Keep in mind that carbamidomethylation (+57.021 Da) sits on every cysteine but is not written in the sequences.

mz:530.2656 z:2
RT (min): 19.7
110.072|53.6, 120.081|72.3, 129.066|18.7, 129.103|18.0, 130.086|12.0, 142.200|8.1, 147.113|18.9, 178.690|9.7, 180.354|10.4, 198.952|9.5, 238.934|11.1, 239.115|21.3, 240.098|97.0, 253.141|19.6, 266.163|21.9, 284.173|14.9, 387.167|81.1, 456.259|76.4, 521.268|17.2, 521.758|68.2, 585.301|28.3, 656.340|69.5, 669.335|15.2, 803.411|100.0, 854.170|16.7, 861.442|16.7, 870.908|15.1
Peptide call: QQFAETAHK
ID confidence: 99%
Modifications: none
Formula: C46H70N14O15
Calculated monoisotopic mass: 1058.5145 Da
Bonds covered: 6 of 8
Source protein: Syntaxin-binding protein 6 (STXBP6, Q8NFX7)
Position in protein: 195-203
Neutral mass: 1058.517 Da
Peak annotations: [(110.072, "imm(H)"), (120.081, "imm(F)"), (129.103, "y1-H2O"), (130.086, "y1-NH3"), (147.113, "y1"), (239.115, "b2-H2O"), (240.098, "b2-NH3"), (266.163, "y2-H2O"), (284.173, "y2"), (387.167, "b3-NH3"), (456.259, "y4"), (521.268, "parent-H2O^2"), (521.758, "parent-NH3^2"), (585.301, "y5"), (656.340, "y6"), (803.411, "y7")]

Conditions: Origin (species): Homo sapiens. The data were collected using HCD fragmentation.